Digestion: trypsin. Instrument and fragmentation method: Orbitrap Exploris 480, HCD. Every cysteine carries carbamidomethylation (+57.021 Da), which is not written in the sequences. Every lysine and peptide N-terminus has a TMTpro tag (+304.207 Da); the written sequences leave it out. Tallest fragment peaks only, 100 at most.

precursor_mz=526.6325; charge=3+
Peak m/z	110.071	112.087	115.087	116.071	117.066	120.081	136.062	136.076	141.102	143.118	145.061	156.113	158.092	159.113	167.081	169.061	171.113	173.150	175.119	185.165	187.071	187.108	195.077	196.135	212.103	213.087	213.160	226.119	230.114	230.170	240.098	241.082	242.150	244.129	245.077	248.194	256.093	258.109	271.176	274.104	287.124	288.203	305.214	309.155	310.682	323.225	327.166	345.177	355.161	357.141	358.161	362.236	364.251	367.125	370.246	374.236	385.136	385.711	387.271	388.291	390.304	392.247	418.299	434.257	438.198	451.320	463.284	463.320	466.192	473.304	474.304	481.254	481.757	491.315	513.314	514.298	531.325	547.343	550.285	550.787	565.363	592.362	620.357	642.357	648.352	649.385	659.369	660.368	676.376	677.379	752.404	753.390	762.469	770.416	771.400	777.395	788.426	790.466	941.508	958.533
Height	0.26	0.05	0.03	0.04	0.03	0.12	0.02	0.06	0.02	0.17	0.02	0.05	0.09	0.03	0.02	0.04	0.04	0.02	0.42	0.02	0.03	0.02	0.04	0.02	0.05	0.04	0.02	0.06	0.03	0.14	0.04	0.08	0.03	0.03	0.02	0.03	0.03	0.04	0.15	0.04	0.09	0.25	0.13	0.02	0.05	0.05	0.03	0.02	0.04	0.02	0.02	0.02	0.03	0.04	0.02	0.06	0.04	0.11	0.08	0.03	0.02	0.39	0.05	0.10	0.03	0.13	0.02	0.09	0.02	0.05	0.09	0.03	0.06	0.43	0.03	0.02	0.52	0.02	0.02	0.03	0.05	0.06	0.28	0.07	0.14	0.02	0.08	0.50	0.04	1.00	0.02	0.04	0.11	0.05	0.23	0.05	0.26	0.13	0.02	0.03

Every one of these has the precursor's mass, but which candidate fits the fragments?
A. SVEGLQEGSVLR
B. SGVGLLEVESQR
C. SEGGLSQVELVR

Option A. The b and y ion matches total 13 for A, 2 for B and 3 for C.

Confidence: 99%
Matched peaks:
mz,ion
677.379,b4
531.325,y5
660.368,y6
491.315,b2
175.119,y1
392.247,b1
620.357,b3
788.426,y7
288.203,y2
771.400,y7-NH3
143.118,int. GL-CO
271.176,y2-NH3
790.466,b5
305.214,whole tag
385.711,y7-H2O^2+
762.469,a5
463.320,a2
158.092,y1-NH3
474.304,y4
659.369,b4-H2O
387.271,y3
642.357,y6-H2O
226.119,int. GSV-H2O
592.362,a3
473.304,b2-H2O
112.087,immonium R-NH3
770.416,y7-H2O
258.109,int. QE
171.113,int. GL
240.098,int. QE-H2O
274.104,int. EGS
169.061,int. EG-H2O
187.071,int. EG
242.150,int. LQ
364.251,a1
513.314,y5-H2O
117.066,int. GS-CO
159.113,int. SV-CO
244.129,int. GSV
958.533,y9
256.093,int. EGS-H2O
230.114,int. QE-CO
187.108,int. SV
370.246,y3-NH3
213.160,int. VL
649.385,a4
185.165,int. VL-CO
941.508,y9-NH3
145.061,int. GS
514.298,y5-NH3